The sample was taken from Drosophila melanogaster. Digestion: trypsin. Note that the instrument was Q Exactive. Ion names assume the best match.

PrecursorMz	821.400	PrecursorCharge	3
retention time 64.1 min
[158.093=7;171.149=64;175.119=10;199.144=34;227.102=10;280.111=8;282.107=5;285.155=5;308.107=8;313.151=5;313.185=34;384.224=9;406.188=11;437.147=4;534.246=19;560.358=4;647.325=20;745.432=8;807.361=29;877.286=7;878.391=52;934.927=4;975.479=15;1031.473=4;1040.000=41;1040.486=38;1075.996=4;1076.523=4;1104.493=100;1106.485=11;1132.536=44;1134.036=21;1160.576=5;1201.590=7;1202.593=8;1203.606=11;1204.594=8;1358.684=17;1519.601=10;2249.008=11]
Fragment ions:
175.119 → y1 +R
406.188 → y3 +C(+57.02)A
534.246 → y4 +Q
647.325 → y5 +I
807.361 → y6 +C(+57.02)
878.391 → y7 +A
1104.493 → y9 +PE
1519.601 → y13
934.927 → y16 2+ +LHV
1040.000 → y18 2+ +PI
1132.536 → y20 2+ +NA
199.144 → b2 +VV
313.185 → b3 +N
384.224 → b4 +A
1358.684 → b13
158.093 → y1-NH3
1031.473 → y18-NH3 2+
171.149 → a2
227.102 → PE internal
285.155 → VNA internal
560.358 → PILHV internal
ID: VVNAPILHVNADDPEAC(+57.02)IQC(+57.02)AR
ID confidence: 0.99
Modified residues: carbamidomethylation on C17 and carbamidomethylation on C20
Calculated monoisotopic mass: 2461.1842 Da
Bonds covered: 12 of 21
Protein: 2-oxoglutarate dehydrogenase, mitochondrial (Ogdh2, Q95T35)
Residues: 484-505
Taxon: Drosophila melanogaster
Neutral mass: 2461.178 Da